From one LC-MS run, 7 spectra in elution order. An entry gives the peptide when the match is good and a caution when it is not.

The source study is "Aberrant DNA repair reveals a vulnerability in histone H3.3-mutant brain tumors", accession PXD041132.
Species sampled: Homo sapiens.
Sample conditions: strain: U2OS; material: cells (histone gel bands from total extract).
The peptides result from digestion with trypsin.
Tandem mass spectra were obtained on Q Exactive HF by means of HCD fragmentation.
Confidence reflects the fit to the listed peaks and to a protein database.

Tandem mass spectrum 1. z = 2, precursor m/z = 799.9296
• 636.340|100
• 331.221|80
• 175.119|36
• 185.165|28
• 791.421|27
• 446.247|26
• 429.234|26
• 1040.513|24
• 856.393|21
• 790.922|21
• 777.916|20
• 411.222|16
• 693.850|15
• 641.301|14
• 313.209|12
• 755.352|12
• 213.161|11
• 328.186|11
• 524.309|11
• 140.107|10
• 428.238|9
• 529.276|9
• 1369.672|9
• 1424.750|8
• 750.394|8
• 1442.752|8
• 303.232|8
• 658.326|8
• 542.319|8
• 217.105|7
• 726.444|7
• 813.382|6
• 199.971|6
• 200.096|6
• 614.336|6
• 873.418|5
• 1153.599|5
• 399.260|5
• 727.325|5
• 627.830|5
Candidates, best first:
1) VIDTIK(prop)TNPDDRR (90%)
PTMs: propionylation on K6 | Precursor mass error: +1.4 ppm | Backbone bonds with an ion: 10 of 12 | Protein match: Thymidylate synthase (TYMS, P04818)
Peak assignments: y1 175.12, a2 185.17, b2 213.16, y2-H2O 313.21, b3 328.19, y2 331.22, internal-TIK(prop) 399.26, b4-H2O 411.22, y3-H2O 428.24, b4 429.23, y3 446.25, b5-H2O 524.31, y8++ 529.28, b5 542.32, y10-NH3++ 627.83, y10++ 636.34, y5-NH3 641.30, y5 658.33, y11++ 693.85, b6 726.44, y12++ 750.39, prec-H2O++ 790.92, prec-NH3++ 791.42, y7-NH3 856.39, y7 873.42, y8-NH3 1040.51, y11-NH3 1369.67, b12 1424.75

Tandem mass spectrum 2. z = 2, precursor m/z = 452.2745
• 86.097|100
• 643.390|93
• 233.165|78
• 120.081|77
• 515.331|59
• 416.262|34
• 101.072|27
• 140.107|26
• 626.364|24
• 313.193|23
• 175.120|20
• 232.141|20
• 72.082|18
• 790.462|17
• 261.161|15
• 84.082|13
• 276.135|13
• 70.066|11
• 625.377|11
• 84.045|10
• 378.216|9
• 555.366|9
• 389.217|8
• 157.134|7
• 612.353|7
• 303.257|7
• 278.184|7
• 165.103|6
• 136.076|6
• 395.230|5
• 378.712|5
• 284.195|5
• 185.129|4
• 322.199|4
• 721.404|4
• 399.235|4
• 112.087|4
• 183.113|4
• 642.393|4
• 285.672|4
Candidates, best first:
1) LFQVK(prop)GR (90%)
PTMs: propionylation on K5 | Precursor mass error: +0.7 ppm | Backbone bonds with an ion: 6 of 6
Peak assignments: imm(V) 72.08, imm(Q-NH3) 84.05, imm(L/I) 86.10, imm(Q) 101.07, imm(R-NH3) 112.09, imm(F) 120.08, y1 175.12, y2 232.14, a2 233.17, b2 261.16, internal-FQ 276.14, y5++ 322.20, b3 389.22, y3-NH3 399.24, y3 416.26, y4 515.33, y5-NH3 626.36, y5 643.39, y6 790.46

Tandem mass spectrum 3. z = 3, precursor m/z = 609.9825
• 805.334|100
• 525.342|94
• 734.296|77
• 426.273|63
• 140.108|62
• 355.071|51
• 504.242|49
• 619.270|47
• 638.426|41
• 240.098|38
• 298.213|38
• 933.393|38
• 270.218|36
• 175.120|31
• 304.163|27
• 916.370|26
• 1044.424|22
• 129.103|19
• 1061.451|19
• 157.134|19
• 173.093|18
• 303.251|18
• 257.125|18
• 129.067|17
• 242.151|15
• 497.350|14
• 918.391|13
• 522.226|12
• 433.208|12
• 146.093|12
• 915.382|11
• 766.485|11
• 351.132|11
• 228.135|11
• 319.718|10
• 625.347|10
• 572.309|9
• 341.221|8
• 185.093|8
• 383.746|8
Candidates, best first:
1) K(prop)IQVLQQQADDAEER with an M+1 precursor (60%)
2) (prop)-KIQVLQQQADDAEER with an M+1 precursor (15%)
Peak assignments (best match): a1 157.13, y1 175.12, internal-QV 228.14, internal-IQ 242.15, internal-QQ 257.13, a2 270.22, b2 298.21, y2 304.16, b5++ 319.72, internal-IQV 341.22, b6++ 383.75, b3 426.27, y3 433.21, a4 497.35, y4 504.24, y9-H2O++ 522.23, b4 525.34, y5 619.27, b5 638.43, y6 734.30, b6 766.49, y7 805.33, y8-H2O 915.38, y8-NH3 916.37, y8 933.39, y9-NH3 1044.42, y9 1061.45

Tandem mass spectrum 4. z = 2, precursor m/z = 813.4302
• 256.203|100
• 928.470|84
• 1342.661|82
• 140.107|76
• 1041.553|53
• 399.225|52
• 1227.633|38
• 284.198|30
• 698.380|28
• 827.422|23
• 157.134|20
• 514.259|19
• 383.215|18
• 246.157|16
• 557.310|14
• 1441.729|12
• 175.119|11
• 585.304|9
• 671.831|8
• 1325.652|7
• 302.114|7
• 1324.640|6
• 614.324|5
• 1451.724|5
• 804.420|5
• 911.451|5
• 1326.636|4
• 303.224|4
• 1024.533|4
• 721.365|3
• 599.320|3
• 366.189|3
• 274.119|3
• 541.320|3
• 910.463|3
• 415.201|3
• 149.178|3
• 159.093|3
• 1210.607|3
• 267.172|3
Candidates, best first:
1) K(prop)VDWLTEK(prop)MHAR (75%)
2) (prop)-KVDWLTEK(prop)MHAR (10%)
Peak assignments (best match): a1 157.13, imm(W) 159.09, y1 175.12, y2 246.16, a2 256.20, b2-NH3 267.17, internal-DW-CO 274.12, b2 284.20, internal-DW 302.11, y3-NH3 366.19, y3 383.22, b3 399.23, internal-DWL 415.20, y4 514.26, a4 557.31, b4 585.30, y9++ 614.32, y10++ 671.83, y11++ 721.37, prec-H2O++ 804.42, y6 827.42, b7-H2O 910.46, b7-NH3 911.45, y8-NH3 1024.53, y8 1041.55, y9-NH3 1210.61, y9 1227.63, y10-H2O 1324.64, y10-H2O isotope 1325.65, y10 1342.66, y11 1441.73

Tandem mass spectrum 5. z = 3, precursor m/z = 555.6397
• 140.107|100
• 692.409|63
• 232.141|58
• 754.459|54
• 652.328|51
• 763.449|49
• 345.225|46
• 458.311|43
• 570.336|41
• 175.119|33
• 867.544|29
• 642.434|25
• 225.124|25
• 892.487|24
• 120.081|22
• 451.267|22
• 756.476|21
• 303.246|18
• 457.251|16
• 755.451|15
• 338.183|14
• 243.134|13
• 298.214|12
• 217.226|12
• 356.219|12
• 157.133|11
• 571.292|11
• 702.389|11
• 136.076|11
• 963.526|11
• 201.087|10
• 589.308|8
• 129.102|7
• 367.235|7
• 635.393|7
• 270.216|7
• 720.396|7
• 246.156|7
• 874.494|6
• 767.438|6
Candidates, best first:
1) K(prop)SVMSLAEAGK(prop)LYR (50%)
2) (prop)-KSVMSLAEAGK(prop)LYR (25%)
Peak assignments (best match): imm(Y) 136.08, a1 157.13, y1 175.12, y2 338.18, y3 451.27, b5-H2O 571.29, b5 589.31, y4 635.39, y5 692.41, b6 702.39, y6 763.45, y7 892.49, y8 963.53

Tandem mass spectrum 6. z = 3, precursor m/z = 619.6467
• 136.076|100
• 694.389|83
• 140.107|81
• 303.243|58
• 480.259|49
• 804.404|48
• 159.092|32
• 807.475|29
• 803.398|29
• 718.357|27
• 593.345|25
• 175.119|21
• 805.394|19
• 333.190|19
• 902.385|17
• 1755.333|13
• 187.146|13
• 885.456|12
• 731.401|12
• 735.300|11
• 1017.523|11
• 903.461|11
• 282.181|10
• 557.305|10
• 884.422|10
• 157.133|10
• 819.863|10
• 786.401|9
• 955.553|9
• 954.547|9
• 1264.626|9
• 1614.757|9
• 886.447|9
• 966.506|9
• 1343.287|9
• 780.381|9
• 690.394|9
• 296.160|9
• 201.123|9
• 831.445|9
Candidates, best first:
1) WGTDEEK(prop)FITIFGTR with an M+1 precursor (90%)
PTMs: propionylation on K7 | Backbone bonds with an ion: 7 of 14 | Protein match: Annexin A5 (ANXA5, P08758)
Peak assignments: imm(W) 159.09, y1 175.12, y3 333.19, y4 480.26, y5 593.35, y6 694.39, y7 807.48, b7 902.39, y8 954.55, y8 isotope 955.55

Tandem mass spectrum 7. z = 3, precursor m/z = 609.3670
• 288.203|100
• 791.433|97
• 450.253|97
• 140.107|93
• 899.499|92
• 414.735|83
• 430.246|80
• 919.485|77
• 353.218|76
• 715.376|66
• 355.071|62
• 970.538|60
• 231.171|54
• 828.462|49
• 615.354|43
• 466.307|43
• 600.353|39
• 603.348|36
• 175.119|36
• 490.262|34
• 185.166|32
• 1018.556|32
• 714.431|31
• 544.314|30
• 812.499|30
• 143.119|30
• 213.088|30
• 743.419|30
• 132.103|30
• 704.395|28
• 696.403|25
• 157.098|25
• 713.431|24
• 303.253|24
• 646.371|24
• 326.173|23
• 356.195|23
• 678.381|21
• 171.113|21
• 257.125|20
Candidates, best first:
1) AVQK(prop)TSDLIVLGLPWK with an M+2 precursor (40%)
Peak assignments: a2 143.12, b2 171.11, y3 430.25, b8++ 450.25, y5 600.35, y6-NH3 696.40, y6 713.43, y6 isotope 714.43, y7 812.50, b8 899.50